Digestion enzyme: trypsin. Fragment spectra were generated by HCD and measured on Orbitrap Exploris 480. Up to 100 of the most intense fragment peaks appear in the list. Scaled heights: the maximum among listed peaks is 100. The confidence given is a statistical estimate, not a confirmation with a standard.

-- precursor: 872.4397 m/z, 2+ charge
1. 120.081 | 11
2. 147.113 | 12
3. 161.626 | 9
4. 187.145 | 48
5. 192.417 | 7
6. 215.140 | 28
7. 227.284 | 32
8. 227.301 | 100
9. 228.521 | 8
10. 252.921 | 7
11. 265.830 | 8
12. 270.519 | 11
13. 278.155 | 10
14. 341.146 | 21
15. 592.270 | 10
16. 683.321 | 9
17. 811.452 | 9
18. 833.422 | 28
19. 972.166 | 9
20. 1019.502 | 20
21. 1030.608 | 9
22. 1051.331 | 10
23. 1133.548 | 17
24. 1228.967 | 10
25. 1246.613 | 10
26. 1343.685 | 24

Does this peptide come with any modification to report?
No, none to report.

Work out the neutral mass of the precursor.
By the relation M = (m/z − 1.00728) × 2, M is 1742.865 Da.

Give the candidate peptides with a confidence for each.
TLADPLNWGLAADQMK (99%)

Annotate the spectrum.
  147.113 y1
  278.155 y2
  833.422 y8
  1019.502 y9
  1133.548 y10
  1343.685 y12
  215.140 b2
  187.145 a2

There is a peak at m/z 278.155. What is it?
The peak at m/z 278.155 is the ion y2, which here means the last 2 residues (MK), charge 1+.

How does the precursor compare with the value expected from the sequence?
The computed m/z is 872.4404; the error is therefore -0.8 ppm.